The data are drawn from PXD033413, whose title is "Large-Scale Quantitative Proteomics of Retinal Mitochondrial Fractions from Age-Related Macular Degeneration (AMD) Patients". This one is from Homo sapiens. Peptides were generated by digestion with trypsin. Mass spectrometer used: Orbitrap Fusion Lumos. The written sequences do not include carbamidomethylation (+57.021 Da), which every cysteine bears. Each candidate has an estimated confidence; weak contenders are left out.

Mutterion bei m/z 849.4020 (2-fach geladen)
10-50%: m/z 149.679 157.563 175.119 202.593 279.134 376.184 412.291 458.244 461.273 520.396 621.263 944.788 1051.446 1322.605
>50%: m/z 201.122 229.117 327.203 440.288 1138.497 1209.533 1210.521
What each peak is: 175.119 is y1+, 1051.446 is y8+, 1138.497 is y9+, 1209.533 is y10+, 1322.605 is y11+, 229.117 is b2+, 376.184 is b3+, 201.122 is a2+
Peptide matches:
- DLFLASCSQDCLIR (highly likely)
Error: -1.1 ppm; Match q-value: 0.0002; Taxon: Homo sapiens; Residues the ladder does not order: D1-L2, C7-I13